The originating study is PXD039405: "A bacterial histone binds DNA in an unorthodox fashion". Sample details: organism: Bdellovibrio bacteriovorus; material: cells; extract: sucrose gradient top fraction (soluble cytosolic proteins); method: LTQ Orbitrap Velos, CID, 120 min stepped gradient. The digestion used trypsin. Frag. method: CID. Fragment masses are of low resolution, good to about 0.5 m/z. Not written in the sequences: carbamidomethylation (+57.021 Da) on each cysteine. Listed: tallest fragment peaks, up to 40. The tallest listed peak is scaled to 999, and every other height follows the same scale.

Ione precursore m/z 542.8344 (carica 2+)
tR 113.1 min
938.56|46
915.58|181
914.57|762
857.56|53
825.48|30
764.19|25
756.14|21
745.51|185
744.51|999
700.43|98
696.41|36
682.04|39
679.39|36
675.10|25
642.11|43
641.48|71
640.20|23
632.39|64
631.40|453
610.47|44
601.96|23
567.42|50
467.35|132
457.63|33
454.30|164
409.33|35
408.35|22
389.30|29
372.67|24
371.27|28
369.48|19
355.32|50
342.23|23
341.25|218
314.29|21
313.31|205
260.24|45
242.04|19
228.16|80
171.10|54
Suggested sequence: AVGIIIEELK (prob. 0.99)
Mods: none; Chemical formula: C50H89N11O15; Theoretical neutral mass: 1083.6540 Da; Mass error: +0.3 ppm; Cleavages seen: 8 of 9; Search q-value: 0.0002; Protein: Chaperonin GroEL (groEL, Q6MRI1); Residues: 122-131; Organism: Bdellovibrio bacteriovorus
Explained peaks: 744.51 (y6+), 914.57 (y8+), 631.40 (y5+), 341.25 (b4+), 313.31 (a4+), 745.51 (y6+ M+1), 915.58 (y8+ M+1), 454.30 (b5+), 228.16 (b3+), 632.39 (y5+ M+1), 171.10 (b2+), 857.56 (y7+), 567.42 (b6+), 938.56 (b9+), 260.24 (y2+), 696.41 (b7+), 825.48 (b8+), 389.30 (y3+), 371.27 (y3-H2O+), 372.67 (y6++)